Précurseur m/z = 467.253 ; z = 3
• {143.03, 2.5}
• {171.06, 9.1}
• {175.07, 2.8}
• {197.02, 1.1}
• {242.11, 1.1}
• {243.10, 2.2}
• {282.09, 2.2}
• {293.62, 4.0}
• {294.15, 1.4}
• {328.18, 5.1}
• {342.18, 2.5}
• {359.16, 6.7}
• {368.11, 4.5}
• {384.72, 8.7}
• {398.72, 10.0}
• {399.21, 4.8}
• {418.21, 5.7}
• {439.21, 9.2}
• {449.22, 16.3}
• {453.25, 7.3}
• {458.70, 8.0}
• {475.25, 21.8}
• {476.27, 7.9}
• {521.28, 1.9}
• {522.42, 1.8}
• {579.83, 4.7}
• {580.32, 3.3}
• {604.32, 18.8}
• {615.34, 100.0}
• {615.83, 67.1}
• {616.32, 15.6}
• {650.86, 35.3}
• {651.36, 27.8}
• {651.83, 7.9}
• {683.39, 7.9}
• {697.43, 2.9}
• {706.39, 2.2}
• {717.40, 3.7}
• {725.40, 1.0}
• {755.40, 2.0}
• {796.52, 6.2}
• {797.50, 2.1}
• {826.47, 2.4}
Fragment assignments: 175.07 is y_1+ +R | 418.21 is y_3+ +GW | 475.25 is y_4+ +G | 604.32 is y_5+ +E | 717.40 is y_6+ +L | 359.16 is y_6++ | 579.83 is y_10++ | 615.34 is y_11++ +A | 650.86 is y_12++ +A | 171.06 is b_2+ +VA | 242.11 is b_3+ +A | 683.39 is b_7+ | 342.18 is b_7++ | 796.52 is b_8+ +L | 398.72 is b_8++ | 143.03 is a_2+ | 476.27 is y_4+ iso1 | 797.50 is b_8+ iso1
Match: VAADRGLLEGGWR (almost certain, 99%)
Modified residues: none
Bonds covered: 8 of 12
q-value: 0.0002
Source protein: Aspartate--tRNA(Asp/Asn) ligase (aspS, A0A1E7YMU7)
Taxon: Acidithiobacillus caldus

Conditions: The sample was taken from Acidithiobacillus caldus. The sample: material: planktonic cells. Enzymatic digestion was performed using trypsin. These spectra were measured on LTQ Orbitrap Elite. The fragment scans are low resolution (about ±0.5 m/z).